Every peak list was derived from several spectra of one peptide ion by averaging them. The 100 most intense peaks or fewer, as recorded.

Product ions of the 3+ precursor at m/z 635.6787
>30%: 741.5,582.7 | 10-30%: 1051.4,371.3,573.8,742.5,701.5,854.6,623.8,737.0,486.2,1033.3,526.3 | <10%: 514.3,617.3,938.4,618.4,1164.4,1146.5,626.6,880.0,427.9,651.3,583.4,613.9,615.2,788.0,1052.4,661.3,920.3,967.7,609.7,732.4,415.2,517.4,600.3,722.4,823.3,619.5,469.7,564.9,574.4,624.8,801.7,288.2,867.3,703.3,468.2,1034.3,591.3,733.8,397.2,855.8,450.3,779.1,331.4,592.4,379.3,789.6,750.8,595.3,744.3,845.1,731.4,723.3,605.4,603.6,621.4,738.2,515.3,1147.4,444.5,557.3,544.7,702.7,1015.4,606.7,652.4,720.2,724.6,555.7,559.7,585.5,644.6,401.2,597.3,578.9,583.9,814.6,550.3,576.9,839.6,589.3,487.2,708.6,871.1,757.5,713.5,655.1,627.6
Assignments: [(331.4, "y3"), (741.5, "y7"), (371.3, "y7^2+"), (854.6, "y8"), (427.9, "y8^2+"), (967.7, "y9"), (701.5, "y13^2+"), (737.0, "y14^2+"), (801.7, "y15^2+"), (651.3, "b6"), (867.3, "b8"), (938.4, "b9"), (469.7, "b9^2+"), (1051.4, "b10"), (526.3, "b10^2+"), (582.7, "b11^2+"), (788.0, "b15^2+"), (415.2, "b4-18"), (486.2, "b5-18"), (1146.5, "b11-18"), (573.8, "b11-18^2+"), (722.4, "b14-18^2+"), (487.2, "b5-18 M+1"), (652.4, "b6 M+1"), (742.5, "y7 M+1"), (1052.4, "b10 M+1"), (1147.4, "b11-18 M+1")]
Ranking:
  ESSEAFSEALIPSLLALK (99%)
Molecular formula: C86H141N19O29
Monoisotopic mass: 1904.0143 Da
Matched intensity: 63%
From protein: Saccharopine dehydrogenase [NAD(+), L-lysine-forming] (lys3, Q09694)
Organism: Schizosaccharomyces pombe

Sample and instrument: The sample was sourced from Schizosaccharomyces pombe. Precursor fragmentation: CID. Expect fragment mass errors of up to 0.5 m/z.